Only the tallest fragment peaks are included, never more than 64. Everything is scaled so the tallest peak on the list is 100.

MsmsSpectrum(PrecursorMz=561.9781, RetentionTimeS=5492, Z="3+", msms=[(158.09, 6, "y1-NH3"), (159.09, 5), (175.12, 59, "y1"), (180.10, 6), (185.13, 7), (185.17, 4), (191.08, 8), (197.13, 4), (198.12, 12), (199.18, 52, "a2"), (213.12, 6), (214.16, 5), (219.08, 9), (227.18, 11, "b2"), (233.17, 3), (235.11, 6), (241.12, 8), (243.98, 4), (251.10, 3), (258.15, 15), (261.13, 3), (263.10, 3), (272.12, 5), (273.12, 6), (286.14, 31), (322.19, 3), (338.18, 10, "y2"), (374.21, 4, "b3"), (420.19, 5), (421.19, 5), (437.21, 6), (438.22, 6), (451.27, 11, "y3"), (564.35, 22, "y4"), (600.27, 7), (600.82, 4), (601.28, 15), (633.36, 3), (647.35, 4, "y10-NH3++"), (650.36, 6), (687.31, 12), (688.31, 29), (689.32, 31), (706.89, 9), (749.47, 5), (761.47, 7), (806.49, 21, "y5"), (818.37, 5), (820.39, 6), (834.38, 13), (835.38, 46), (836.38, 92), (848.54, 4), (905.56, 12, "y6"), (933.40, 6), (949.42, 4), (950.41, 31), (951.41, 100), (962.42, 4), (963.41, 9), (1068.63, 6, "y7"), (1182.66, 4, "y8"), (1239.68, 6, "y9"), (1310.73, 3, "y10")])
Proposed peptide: LIM(ox)AGNYVK(glut)IIYR
Chance of being right: 0.45
Other possibilities: LIM(ox)AGNYVK(glut)LIYR - 0.45
I/L variants: identical fragment masses.

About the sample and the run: The biological source of the sample is Bombyx mori. Sample conditions: material: whole animal; time: egg, freshly laid (white); stage: egg. Proteolysis was carried out with trypsin. Fragmentation was carried out by HCD, with Orbitrap Exploris 480 as the instrument.